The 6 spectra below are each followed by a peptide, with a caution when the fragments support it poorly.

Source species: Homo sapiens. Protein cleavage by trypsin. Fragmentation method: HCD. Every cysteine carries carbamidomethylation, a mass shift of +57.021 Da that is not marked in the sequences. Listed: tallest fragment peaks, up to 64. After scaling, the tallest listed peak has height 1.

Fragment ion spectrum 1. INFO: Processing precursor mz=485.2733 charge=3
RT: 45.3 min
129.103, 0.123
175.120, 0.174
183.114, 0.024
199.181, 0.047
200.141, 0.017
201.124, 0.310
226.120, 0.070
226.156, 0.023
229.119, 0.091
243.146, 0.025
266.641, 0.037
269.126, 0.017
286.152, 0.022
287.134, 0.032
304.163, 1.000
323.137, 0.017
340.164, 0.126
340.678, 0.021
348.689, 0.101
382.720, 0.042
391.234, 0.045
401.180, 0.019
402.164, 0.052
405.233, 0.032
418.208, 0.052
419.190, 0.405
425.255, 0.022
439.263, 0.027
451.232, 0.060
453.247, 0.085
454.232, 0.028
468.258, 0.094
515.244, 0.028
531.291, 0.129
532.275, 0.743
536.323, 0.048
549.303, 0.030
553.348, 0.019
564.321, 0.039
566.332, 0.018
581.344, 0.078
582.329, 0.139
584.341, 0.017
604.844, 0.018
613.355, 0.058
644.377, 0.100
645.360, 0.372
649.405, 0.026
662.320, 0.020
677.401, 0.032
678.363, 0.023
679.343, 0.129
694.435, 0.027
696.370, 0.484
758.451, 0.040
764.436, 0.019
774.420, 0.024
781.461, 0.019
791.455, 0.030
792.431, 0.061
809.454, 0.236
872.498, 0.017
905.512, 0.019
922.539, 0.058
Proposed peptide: DLKPQNLLIN[Deamidated]ER (firm, 99%)
Observed mass: 1452.798 Da
Fragment matches:
175.120,y1
201.124,a2
226.120,int(PQ)
226.156,int(KP)
229.119,b2
266.641,y4++
286.152,y2-H2O
287.134,y2-NH3
304.163,y2
340.164,int(PQN)
348.689,b6++
401.180,y3-H2O
402.164,y3-NH3
405.233,b7++
419.190,y3
453.247,int(PQNL)
468.258,int(KPQN)
515.244,y4-NH3
532.275,y4
549.303,y9++
564.321,b5-H2O
566.332,int(PQNLL)
582.329,b5
604.844,y10-NH3++
613.355,y10++
645.360,y5
678.363,b6-H2O
679.343,b6-NH3
696.370,b6
758.451,y6
781.461,a7
792.431,b7-NH3
809.454,b7
905.512,b8-NH3
922.539,b8

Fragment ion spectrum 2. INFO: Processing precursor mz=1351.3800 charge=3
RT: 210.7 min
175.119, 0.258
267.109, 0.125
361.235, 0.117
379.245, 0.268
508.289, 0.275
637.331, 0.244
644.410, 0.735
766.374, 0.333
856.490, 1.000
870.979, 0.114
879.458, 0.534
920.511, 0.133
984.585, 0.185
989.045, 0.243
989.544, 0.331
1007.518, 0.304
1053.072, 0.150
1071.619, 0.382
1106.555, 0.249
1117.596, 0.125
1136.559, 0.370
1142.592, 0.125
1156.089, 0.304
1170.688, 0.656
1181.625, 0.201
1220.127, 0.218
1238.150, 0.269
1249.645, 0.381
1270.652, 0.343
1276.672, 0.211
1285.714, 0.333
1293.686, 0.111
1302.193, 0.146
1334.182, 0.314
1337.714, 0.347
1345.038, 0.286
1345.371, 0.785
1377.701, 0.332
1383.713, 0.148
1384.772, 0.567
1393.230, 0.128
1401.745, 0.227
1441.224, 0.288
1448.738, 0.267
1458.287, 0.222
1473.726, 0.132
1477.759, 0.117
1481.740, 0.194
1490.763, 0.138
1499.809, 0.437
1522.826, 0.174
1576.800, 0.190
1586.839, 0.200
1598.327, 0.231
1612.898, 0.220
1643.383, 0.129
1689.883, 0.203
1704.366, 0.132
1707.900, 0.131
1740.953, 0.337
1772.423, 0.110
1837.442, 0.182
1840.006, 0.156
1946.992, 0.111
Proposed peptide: KLHEEEIQELQAQIQEQHVQIDVDVSKPDLTAALR selected as M+1 (good, 90%)
Source protein: Vimentin (VIM, P08670)
Observed mass: 4051.118 Da (M+1 peak)
Fragment matches:
175.119,y1
267.109,int(HE)
361.235,b3-H2O
379.245,b3
508.289,b4
637.331,b5
644.410,y6
766.374,b6
856.490,y8
870.979,y16++
879.458,b7
920.511,y17++
984.585,y9
989.045,y18++
989.544,y18++ M+1
1007.518,b8
1053.072,y19++
1071.619,y10
1106.555,b18++
1117.596,y20++
1136.559,b9
1156.089,b19++
1170.688,y11
1181.625,y21++
1220.127,b20++
1249.645,b10
1270.652,y33+++
1276.672,b21++
1285.714,y12
1293.686,y23-NH3++
1302.193,y23++
1334.182,b22++
1337.714,y24++
1345.038,parent-H2O+++
1345.371,parent-NH3+++
1377.701,b11
1383.713,b23++
1384.772,y13
1393.230,y25-NH3++
1401.745,y25++
1441.224,b24++
1448.738,b12
1458.287,y26++
1481.740,b25-H2O++
1490.763,b25++
1499.809,y14
1576.800,b13
1586.839,y28++
1598.327,b27++
1612.898,y15
1643.383,y29++
1689.883,b14
1704.366,b29++
1707.900,y30++
1740.953,y16
1772.423,y31++
1840.006,y17
1946.992,b16

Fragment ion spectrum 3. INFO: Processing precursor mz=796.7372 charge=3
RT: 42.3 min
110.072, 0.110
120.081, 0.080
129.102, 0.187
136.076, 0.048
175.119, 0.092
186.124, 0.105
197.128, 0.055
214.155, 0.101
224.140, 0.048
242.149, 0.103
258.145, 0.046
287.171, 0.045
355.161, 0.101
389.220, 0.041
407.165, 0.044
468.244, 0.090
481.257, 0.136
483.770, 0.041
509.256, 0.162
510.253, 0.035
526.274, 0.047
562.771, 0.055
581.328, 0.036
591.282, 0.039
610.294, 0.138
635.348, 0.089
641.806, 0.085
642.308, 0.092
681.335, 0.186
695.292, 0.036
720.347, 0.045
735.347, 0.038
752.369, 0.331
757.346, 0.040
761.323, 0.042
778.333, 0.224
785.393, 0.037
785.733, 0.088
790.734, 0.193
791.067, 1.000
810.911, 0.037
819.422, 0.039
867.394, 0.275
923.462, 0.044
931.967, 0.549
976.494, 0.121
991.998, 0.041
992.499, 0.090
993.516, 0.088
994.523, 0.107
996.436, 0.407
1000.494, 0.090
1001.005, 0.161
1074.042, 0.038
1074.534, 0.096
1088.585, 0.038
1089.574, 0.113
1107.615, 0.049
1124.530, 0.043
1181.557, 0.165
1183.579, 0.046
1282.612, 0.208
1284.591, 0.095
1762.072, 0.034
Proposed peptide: QLFHPEQLITGKEDAASNYAR (firm, 99%)
Source protein: Tubulin alpha-3E chain (TUBA3E, Q6PEY2)
Observed mass: 2387.190 Da
Fragment matches:
110.072,imm. H
120.081,imm. F
136.076,imm. Y
175.119,y1
186.124,int(GK)
214.155,a2
224.140,b2-H2O
242.149,b2
258.145,int(KE)
287.171,int(TGK)
355.161,int(PEQ)
389.220,b3
468.244,int(PEQL)
509.256,b4-NH3
526.274,b4
562.771,y10++
581.328,int(PEQLI)
591.282,y11++
610.294,y5
641.806,y12++
642.308,y12++ M+1
681.335,y6
735.347,b6-NH3
752.369,b6
790.734,parent-H2O+++
791.067,parent-NH3+++
867.394,y8
923.462,y17-NH3++
931.967,y17++
976.494,b8-NH3
991.998,y18-NH3++
992.499,y18-NH3++ M+1
993.516,b8
994.523,b8 M+1
996.436,y9
1000.494,y18++
1074.042,y19++
1088.585,b9-H2O
1089.574,b9-NH3
1124.530,y10
1181.557,y11
1282.612,y12

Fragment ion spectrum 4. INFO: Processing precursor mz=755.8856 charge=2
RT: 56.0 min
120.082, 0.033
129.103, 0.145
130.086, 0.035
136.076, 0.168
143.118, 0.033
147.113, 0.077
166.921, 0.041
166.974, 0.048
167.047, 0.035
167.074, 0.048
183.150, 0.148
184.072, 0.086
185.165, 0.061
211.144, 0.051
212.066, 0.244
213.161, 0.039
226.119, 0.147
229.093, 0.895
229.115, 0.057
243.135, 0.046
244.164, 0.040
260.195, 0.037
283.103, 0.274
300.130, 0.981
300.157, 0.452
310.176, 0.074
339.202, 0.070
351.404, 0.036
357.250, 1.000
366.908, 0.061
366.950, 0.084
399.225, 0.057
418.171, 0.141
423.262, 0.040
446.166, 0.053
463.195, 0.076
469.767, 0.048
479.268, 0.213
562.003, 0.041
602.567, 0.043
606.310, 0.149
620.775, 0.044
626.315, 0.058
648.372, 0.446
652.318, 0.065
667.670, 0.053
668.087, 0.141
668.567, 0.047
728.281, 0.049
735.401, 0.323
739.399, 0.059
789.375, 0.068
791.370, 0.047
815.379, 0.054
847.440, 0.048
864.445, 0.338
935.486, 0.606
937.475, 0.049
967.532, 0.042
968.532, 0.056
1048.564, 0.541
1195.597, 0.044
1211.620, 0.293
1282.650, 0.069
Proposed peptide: NNAYLAQ[Deamidated]SPQLYK (firm, 99%)
Source protein: Aspartate--tRNA ligase, cytoplasmic (DARS1, P14868)
Observed mass: 1509.757 Da
Fragment matches:
129.103,y1-H2O
130.086,y1-NH3
136.076,imm. Y
147.113,y1
212.066,b2-NH3
226.119,int(PQ)
229.093,b2
283.103,b3-NH3
300.130,b3
310.176,y2
339.202,int(PQL)
423.262,y3
446.166,b4-NH3
463.195,b4
606.310,y10++
648.372,y5
735.401,y6
864.445,y7
935.486,y8
1048.564,y9
1211.620,y10
1282.650,y11

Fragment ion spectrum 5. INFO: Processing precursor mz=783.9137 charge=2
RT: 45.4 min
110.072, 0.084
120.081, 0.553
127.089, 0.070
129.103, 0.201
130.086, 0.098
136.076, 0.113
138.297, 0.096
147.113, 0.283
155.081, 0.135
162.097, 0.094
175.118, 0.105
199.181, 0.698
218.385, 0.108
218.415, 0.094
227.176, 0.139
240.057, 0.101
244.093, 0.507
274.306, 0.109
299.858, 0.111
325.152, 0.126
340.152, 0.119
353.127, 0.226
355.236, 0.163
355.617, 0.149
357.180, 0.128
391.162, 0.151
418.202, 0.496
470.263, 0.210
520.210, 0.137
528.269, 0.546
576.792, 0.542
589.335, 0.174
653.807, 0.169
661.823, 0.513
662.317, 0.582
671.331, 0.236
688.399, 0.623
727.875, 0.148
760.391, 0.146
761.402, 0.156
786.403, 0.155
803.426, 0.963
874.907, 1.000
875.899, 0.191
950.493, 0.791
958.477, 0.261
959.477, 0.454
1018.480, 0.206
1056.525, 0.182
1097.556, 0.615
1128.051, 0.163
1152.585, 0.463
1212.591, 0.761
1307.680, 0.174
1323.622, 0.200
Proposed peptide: LLQDFFN[Deamidated]GKELNK (good, 95%)
Observed mass: 1565.813 Da
Fragment matches:
120.081,imm. F
129.103,y1-H2O
130.086,y1-NH3
147.113,y1
199.181,a2
227.176,b2
244.093,int(QD)
355.236,b3
357.180,int(LQD)
391.162,int(QDF)
470.263,b4
661.823,y11-H2O++
662.317,y11-NH3++
688.399,y6
786.403,y7-NH3
803.426,y7
950.493,y8
1097.556,y9
1212.591,y10
1323.622,y11-NH3

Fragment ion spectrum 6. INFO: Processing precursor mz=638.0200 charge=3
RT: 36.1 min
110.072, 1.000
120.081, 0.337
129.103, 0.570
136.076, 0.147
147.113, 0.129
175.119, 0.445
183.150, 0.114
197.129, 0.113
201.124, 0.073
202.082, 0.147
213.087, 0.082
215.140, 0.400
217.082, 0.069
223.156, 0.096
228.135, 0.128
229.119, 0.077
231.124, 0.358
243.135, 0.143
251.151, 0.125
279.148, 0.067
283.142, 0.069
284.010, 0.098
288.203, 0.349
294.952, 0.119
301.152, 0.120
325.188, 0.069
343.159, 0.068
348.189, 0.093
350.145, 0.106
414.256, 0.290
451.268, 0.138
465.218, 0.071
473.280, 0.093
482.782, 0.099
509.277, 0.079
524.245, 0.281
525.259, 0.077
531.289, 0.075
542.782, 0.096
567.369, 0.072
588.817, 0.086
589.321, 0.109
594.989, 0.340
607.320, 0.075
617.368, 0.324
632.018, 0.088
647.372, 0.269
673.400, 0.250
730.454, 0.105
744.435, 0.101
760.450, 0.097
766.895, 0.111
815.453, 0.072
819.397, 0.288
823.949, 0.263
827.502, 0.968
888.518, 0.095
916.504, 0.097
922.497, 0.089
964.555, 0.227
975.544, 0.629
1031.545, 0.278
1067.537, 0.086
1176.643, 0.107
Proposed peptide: KHLEIN[Deamidated]PDHPIVETLR (tentative, 50%) or KHLEINPDHPIVETLR selected as M+1 (tentative, 45%)
Source protein: Heat shock protein HSP 90-beta (HSP90AB1, P08238)
Observed mass: 1911.038 Da
Fragment matches (top candidate):
110.072,imm. H
175.119,y1
288.203,y2
350.145,int(PDH)
414.256,y7++
482.782,y8++
531.289,y9-H2O++
588.817,y10++
589.321,y10++ M+1
617.368,y5
632.018,parent-H2O+++
730.454,y6
815.453,b7-H2O
823.949,y14++
827.502,y7
964.555,y8
1067.537,b9-H2O
1176.643,y10